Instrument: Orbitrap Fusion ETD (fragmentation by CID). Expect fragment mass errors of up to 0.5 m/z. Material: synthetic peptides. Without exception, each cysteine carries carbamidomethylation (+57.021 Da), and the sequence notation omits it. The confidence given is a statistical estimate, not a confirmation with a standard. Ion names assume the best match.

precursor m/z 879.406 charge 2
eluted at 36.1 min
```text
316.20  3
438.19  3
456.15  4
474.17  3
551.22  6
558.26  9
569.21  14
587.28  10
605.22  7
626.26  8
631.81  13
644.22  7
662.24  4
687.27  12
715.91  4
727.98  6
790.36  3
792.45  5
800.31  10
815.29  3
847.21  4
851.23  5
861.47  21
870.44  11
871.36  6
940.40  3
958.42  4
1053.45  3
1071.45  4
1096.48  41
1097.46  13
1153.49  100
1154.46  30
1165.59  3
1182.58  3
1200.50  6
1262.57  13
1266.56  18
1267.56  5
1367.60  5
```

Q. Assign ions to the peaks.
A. y10 1153.49, y9 1096.48, y10 iso1 1154.46, y11 1266.56, y9 iso1 1097.46, y5 687.27, y6 800.31, b6-H2O 587.28, y4 558.26, b7-H2O 644.22, b6 605.22, y13++ 727.98, b12 1200.50, y7 871.36, y11 iso1 1267.56, y14++ 792.45, y12 1367.60, b11 1071.45, b7 662.24, b10 958.42, b11-H2O 1053.45, b5-H2O 474.17, y2 316.20, b12-H2O 1182.58, b15++ 790.36, b10-H2O 940.40

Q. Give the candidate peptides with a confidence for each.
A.
* SSESTLGPQALELEHC, probability 99%

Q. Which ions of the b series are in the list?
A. b6, b7, b10, b11, b12 and b15.